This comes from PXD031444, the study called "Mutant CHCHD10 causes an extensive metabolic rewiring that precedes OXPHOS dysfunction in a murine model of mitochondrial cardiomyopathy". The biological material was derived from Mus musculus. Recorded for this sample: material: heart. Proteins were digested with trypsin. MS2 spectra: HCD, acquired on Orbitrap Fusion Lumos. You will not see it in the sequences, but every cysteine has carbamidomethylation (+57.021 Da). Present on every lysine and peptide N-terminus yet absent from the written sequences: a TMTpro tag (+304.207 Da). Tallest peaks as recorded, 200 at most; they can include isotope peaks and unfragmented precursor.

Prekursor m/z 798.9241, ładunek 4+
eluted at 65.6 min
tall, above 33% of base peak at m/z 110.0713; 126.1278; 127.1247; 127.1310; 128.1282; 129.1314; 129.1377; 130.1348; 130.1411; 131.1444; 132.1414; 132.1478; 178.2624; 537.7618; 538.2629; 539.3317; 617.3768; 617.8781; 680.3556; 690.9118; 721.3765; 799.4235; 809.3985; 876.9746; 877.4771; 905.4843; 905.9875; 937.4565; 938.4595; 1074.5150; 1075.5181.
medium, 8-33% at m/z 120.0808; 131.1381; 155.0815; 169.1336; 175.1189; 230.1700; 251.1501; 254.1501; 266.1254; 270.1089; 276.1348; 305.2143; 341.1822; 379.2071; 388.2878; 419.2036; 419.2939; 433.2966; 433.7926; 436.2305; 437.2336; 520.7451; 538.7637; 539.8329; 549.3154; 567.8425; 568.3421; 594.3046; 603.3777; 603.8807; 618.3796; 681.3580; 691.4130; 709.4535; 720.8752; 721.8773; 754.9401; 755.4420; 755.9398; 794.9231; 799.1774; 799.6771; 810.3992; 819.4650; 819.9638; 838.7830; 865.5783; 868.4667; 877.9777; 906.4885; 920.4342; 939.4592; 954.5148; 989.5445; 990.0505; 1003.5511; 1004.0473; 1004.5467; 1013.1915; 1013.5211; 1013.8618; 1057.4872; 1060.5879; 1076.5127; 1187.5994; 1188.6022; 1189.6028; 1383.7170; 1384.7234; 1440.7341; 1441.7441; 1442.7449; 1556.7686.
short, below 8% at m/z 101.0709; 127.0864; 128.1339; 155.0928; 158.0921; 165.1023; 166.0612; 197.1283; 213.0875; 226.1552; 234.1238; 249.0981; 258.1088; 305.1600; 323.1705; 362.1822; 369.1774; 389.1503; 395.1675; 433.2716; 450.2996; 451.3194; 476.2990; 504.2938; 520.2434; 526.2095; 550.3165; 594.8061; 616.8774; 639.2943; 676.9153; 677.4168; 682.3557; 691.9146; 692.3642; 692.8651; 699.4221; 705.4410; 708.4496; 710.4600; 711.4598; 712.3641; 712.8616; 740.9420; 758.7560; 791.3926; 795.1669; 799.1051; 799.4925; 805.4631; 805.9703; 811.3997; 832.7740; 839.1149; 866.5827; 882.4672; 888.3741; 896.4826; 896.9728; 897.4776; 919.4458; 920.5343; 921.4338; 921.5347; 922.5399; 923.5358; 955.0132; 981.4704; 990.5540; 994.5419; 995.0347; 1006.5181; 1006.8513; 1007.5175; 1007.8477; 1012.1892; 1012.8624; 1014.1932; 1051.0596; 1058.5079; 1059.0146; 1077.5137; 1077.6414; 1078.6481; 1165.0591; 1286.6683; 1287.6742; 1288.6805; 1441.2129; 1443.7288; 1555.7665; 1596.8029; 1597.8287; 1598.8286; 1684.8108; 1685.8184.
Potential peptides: {"QKPDGVFQEDGPVIHQEMIGGFR": "99%"}
Modified residues: only the fixed ones
Theoretical neutral mass: 3191.6683 Da
Precursor mass error: -0.3 ppm
Intensity explained: 81%
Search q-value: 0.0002
Source protein: Complement C3 (C3, P01027)
Location: 1112-1134
Stretches of unproven order: P3-D4, G21-F22
Identified fragments:
- 101.0709: imm. Q
- 110.0713: imm. H
- 120.0808: imm. F
- 126.1278: reporter
- 127.0864: int(GP-28)
- 127.1247: reporter
- 127.1310: reporter
- 128.1282: reporter
- 128.1339: reporter
- 129.1314: reporter
- 129.1377: reporter
- 130.1348: reporter
- 130.1411: reporter
- 131.1381: reporter
- 131.1444: reporter
- 132.1414: reporter
- 132.1478: reporter
- 155.0815: int(GP)
- 158.0921: y1-17
- 169.1336: int(PV-28)
- 175.1189: y1
- 197.1283: int(PV)
- 213.0875: int(PD)
- 251.1501: int(IH)
- 254.1501: int(GPV)
- 258.1088: int(QE)
- 266.1254: int(HQ)
- 270.1089: int(PDG)
- 276.1348: int(FQ)
- 305.1600: y2-17
- 305.2143: cleaved tag
- 362.1822: y3-17
- 369.1774: int(PDGV)
- 379.2071: y3
- 389.1503: int(QEM)
- 395.1675: int(HQE)
- 419.2036: y4-17
- 433.2716: b1
- 436.2305: y4
- 437.2336: y4 M+1
- 526.2095: int(HQEM)
- 537.7618: y9^2
- 538.2629: y9^2 M+1
- 538.7637: y9^2 M+2
- 539.3317: b4^2
- 539.8329: b4^2 M+1
- 549.3154: y5
- 550.3165: y5 M+1
- 567.8425: b5^2
- 568.3421: b5^2 M+1
- 594.3046: y10^2
- 594.8061: y10^2 M+1
- 617.3768: b6^2
- 617.8781: b6^2 M+1
- 618.3796: b6^2 M+2
- 680.3556: y6
- 681.3580: y6 M+1
- 682.3557: y6 M+2
- 690.9118: b7^2
- 691.4130: b7^2 M+1
- 691.9146: b7^2 M+2
- 692.3642: y12^2
- 692.8651: y12^2 M+1
- 712.3641: y13-17^2
- 712.8616: y13-17^2 M+1
- 720.8752: y13^2
- 721.3765: y13^2 M+1
- 721.8773: y13^2 M+2
- 754.9401: b8^2
- 755.4420: b8^2 M+1
- 755.9398: b8^2 M+2
- 791.3926: y7-18
- 809.3985: y7
- 810.3992: y7 M+1
- 811.3997: y7 M+2
- 819.4650: b9^2
- 819.9638: b9^2 M+1
- 865.5783: b2
- 866.5827: b2 M+1
- 868.4667: b10-17^2
- 876.9746: b10^2
- 877.4771: b10^2 M+1
- 877.9777: b10^2 M+2
- 896.4826: b11-18^2
- 896.9728: b11-17^2
- 897.4776: b11-17^2 M+1
- 905.4843: b11^2
- 905.9875: b11^2 M+1
- 906.4885: b11^2 M+2
- 919.4458: y8-18
- 920.4342: y8-17
- 921.4338: y8-17 M+1
- 937.4565: y8
- 938.4595: y8 M+1
- 939.4592: y8 M+2
- 994.5419: b13-18^2
- 995.0347: b13-18^2 M+1
- 1003.5511: b13^2
- 1004.0473: b13^2 M+1
- 1004.5467: b13^2 M+2
- 1057.4872: y9-17
- 1074.5150: y9
- 1075.5181: y9 M+1
- 1076.5127: y9 M+2
- 1077.5137: y9 M+3
- 1187.5994: y10
- 1188.6022: y10 M+1
- 1189.6028: y10 M+2
- 1286.6683: y11
- 1287.6742: y11 M+1
- 1288.6805: y11 M+2
- 1383.7170: y12
- 1384.7234: y12 M+1
- 1440.7341: y13
- 1441.7441: y13 M+1
- 1442.7449: y13 M+2
- 1555.7665: y14
- 1556.7686: y14 M+1
- 1684.8108: y15
- 1685.8184: y15 M+1